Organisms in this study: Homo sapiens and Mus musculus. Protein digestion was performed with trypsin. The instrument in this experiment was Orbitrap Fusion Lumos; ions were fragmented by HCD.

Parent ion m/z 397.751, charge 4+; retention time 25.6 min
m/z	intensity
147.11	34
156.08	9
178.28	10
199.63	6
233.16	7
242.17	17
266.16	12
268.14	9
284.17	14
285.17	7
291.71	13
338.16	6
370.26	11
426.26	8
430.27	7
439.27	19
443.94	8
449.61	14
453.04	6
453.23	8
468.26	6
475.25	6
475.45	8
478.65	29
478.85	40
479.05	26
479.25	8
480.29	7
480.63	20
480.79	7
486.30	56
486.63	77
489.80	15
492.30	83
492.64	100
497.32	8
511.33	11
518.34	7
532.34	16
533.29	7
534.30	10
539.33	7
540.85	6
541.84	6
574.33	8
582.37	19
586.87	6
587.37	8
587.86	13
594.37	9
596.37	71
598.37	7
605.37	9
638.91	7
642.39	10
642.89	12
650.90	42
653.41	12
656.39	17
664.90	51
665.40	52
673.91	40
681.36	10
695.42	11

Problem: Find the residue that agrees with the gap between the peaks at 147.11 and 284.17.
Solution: Between the peaks lies a gap of 137.06, matching histidine (H), for which the residue mass is 137.06.

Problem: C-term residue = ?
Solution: K (lysine).

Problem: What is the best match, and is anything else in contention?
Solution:
#1 IQRLVTPRVLQHK 0.98

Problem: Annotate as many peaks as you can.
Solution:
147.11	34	y(1)
156.08	9	?
178.28	10	?
199.63	6	b(3)^2
233.16	7	?
242.17	17	?
266.16	12	y(2)-H2O
268.14	9	?
284.17	14	y(2)
285.17	7	?
291.71	13	?
338.16	6	?
370.26	11	a(3)
426.26	8	?
430.27	7	?
439.27	19	y(7)^2
443.94	8	?
449.61	14	?
453.04	6	?
453.23	8	?
468.26	6	?
475.25	6	?
475.45	8	?
478.65	29	?
478.85	40	?
479.05	26	?
479.25	8	?
480.29	7	?
480.63	20	?
480.79	7	y(8)-H2O^2
486.30	56	?
486.63	77	?
489.80	15	y(8)^2
492.30	83	y(12)^3
492.64	100	y(12)^3 isotope
497.32	8	QRLV internal
511.33	11	b(4)
518.34	7	?
532.34	16	b(9)^2
533.29	7	?
534.30	10	?
539.33	7	y(9)^2
540.85	6	?
541.84	6	?
574.33	8	?
582.37	19	?
586.87	6	y(10)-H2O^2
587.37	8	y(10)-H2O^2 isotope
587.86	13	?
594.37	9	PRVLQ internal
596.37	71	?
598.37	7	?
605.37	9	?
638.91	7	?
642.39	10	?
642.89	12	?
650.90	42	?
653.41	12	?
656.39	17	?
664.90	51	?
665.40	52	?
673.91	40	?
681.36	10	?
695.42	11	?